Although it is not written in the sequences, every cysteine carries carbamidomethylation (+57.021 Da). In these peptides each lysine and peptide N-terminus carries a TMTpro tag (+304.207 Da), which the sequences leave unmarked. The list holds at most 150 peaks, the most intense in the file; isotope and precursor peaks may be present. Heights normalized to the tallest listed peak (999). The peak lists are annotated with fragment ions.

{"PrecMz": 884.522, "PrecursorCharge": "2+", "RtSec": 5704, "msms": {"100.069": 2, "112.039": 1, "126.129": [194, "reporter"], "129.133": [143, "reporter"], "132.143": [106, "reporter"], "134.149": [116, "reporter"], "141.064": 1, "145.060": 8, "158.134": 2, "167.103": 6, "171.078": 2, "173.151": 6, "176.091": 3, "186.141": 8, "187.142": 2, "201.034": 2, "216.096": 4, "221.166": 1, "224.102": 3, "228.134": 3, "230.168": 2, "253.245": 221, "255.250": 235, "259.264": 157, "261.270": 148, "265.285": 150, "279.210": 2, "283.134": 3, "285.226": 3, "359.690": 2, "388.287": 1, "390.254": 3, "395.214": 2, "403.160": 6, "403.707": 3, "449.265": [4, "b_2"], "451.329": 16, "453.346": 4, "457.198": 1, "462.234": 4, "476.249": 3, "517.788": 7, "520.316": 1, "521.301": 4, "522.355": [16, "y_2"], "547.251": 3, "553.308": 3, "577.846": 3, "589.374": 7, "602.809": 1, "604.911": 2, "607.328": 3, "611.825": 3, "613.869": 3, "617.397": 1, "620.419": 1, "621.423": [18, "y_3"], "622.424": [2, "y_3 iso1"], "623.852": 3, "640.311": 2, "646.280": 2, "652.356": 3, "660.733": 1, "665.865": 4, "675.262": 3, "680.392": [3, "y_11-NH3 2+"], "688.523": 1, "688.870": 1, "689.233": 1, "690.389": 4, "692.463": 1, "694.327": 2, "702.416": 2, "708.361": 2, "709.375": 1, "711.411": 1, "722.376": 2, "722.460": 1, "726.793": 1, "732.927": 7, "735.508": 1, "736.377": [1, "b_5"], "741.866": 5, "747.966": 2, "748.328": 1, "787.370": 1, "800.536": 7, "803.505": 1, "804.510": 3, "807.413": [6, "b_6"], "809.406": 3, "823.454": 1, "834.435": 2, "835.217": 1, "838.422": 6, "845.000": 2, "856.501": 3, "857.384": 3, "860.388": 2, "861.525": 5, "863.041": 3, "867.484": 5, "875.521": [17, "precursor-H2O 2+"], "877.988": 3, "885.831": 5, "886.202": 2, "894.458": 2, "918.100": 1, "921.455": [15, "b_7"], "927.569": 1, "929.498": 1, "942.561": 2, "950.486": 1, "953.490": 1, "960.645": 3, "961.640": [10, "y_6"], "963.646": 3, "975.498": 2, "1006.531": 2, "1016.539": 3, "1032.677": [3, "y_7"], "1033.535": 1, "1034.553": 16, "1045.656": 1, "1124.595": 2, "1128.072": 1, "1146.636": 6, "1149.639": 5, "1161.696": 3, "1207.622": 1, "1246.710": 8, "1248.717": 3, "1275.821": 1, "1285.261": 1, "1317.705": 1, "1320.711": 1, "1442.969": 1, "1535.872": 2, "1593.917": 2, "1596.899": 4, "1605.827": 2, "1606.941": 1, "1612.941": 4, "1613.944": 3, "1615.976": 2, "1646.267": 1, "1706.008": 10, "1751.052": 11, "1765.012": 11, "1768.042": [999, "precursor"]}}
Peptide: SGASEANLIVAK
Probability correct: 0.90
Alternatives: none found
Backbone bonds with an ion: 6 of 11

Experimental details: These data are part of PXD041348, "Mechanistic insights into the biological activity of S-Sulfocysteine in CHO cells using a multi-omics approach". The material is from Cricetulus griseus. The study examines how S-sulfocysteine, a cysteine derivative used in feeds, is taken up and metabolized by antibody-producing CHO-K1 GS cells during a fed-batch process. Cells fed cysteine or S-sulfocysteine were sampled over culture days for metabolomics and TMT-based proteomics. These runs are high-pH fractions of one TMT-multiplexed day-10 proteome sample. Sample conditions: run type: fraction series; strain: CHO-K1 GS; material: cells; extract: tryptic peptides, high pH reversed-phase fraction; fraction: fraction 3. Enzyme: trypsin. Run on timsTOF Pro.